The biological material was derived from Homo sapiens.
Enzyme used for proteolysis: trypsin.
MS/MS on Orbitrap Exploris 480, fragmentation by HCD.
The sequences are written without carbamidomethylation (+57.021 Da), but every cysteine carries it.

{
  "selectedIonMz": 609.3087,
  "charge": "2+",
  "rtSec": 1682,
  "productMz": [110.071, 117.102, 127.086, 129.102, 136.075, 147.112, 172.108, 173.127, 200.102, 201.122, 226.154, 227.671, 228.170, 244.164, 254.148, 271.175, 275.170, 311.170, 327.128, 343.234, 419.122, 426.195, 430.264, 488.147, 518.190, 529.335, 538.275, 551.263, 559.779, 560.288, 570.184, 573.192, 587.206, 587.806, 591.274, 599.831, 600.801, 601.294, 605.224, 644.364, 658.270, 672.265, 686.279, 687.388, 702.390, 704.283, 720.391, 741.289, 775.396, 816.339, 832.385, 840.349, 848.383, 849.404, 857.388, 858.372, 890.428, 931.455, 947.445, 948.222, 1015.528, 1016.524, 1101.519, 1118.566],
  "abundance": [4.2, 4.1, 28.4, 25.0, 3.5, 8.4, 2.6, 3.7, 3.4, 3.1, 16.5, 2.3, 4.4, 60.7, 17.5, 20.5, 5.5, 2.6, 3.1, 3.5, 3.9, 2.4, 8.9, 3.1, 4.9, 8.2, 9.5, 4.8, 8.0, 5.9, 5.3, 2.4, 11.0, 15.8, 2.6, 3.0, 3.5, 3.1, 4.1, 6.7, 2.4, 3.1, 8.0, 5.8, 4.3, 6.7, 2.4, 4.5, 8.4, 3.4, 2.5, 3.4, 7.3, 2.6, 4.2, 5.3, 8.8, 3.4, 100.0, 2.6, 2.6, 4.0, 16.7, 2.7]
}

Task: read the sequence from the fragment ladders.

Precursor: m/z 609.3087; charge: 2+; neutral mass: 1216.603 Da.

Starting from water plus a proton (19.018), the y series reads from the C-terminus:
y1 147.112: +128.094 = K
y2 244.164: +97.052 = P
y3 343.234: +99.070 = V
y4 430.264: +87.030 = S
y5 529.335: +99.071 = V
y6 644.364: +115.029 = D
y7 775.396: +131.032 = M
y8 890.428: +115.032 = D
y9 947.445: +57.017 = G
Intact peptide (MH+) less the final y ion: 270.17 = a stretch that the mass alone does not identify

Partial sequence: [270.17]GDMDVSVPK.

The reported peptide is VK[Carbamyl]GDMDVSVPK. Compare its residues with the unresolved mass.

Gap 270.17 -> VK[Carbamyl] (270.169)
Its calculated mass is 1216.612 Da, and the precursor gives 1216.603.

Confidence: fairly confident
Assigned peaks: y1-H2O at 129.102; y1 at 147.112; y2-H2O at 226.154; y2 at 244.164; b2-NH3 at 254.148; b2 at 271.175; b3-NH3 at 311.170; y3 at 343.234; int. GDMD at 419.122; b4-NH3 at 426.195; y4 at 430.264; y5 at 529.335; y10-NH3²⁺ at 551.263; y10²⁺ at 559.779; parent-NH3²⁺ at 600.801; y6 at 644.364; b6-NH3 at 672.265; y7 at 775.396; b8-H2O at 857.388; b8-NH3 at 858.372; y8 at 890.428; y9 at 947.445; y10-NH3 at 1101.519; y10 at 1118.566